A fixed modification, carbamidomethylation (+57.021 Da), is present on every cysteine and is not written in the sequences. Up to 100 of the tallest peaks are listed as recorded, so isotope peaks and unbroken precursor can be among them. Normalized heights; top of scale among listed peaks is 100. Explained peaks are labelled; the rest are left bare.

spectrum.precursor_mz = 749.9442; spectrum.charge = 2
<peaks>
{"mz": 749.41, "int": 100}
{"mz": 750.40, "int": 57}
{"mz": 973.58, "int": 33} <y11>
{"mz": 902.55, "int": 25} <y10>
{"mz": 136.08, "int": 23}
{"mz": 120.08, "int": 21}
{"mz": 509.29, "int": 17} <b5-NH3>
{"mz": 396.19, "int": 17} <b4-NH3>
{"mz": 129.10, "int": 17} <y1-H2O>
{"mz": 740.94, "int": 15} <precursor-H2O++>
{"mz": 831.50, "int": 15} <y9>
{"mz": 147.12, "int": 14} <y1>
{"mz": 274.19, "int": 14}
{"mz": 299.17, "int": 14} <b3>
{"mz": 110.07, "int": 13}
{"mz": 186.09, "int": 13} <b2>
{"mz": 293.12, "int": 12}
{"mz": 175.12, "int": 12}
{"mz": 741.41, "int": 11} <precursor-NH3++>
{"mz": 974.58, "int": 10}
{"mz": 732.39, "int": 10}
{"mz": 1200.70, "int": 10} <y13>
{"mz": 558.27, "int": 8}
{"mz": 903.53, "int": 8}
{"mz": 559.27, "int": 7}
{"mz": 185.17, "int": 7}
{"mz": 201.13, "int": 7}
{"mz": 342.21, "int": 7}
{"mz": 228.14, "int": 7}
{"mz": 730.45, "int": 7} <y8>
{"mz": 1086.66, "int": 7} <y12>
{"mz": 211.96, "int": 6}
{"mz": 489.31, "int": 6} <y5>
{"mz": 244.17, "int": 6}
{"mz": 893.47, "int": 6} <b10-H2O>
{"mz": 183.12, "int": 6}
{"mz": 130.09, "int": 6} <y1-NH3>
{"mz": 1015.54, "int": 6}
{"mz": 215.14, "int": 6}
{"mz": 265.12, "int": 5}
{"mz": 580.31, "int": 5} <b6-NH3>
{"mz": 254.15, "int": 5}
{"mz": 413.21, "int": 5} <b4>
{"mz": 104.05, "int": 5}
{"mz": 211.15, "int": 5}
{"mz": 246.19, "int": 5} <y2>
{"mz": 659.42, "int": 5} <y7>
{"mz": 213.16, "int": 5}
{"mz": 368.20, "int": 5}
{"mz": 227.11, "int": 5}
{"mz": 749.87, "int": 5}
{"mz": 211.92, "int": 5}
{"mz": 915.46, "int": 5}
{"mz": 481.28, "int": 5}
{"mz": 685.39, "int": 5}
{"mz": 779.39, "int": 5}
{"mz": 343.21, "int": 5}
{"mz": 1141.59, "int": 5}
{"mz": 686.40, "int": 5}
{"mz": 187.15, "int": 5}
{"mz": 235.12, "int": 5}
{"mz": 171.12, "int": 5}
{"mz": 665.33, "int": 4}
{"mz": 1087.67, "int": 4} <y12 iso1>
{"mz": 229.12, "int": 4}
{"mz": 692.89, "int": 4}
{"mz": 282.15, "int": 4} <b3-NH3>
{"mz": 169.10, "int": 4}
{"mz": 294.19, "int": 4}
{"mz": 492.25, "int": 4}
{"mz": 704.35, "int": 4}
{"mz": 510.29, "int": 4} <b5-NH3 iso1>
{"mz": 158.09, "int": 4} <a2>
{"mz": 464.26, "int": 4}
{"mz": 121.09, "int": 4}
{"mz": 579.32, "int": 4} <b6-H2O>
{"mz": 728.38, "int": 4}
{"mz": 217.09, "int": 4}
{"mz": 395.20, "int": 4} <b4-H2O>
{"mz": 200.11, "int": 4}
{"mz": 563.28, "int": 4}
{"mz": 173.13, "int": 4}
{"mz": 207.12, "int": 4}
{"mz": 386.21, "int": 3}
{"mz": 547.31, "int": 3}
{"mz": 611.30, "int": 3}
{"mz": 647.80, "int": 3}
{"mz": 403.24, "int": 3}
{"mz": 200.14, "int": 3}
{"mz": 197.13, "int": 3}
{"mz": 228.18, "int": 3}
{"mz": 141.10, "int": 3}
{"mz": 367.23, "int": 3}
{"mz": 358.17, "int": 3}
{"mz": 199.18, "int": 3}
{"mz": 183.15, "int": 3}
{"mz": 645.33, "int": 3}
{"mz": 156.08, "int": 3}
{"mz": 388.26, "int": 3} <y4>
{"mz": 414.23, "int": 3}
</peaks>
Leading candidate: QGLNLAATAAVTAAVK
Estimated confidence: confident
Modified residues: none | Chemical formula: C65H115N19O21 | Explained intensity: 33% | Cleavages seen: 12 of 15 | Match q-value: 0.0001 | Organism: Homo sapiens | Neutral mass: 1497.874 Da

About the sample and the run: Source species: Homo sapiens. Sample conditions: strain: HK-2; material: cells. Proteins were subjected to digestion with trypsin. For these measurements the instrument was Q Exactive and fragmentation was done by HCD.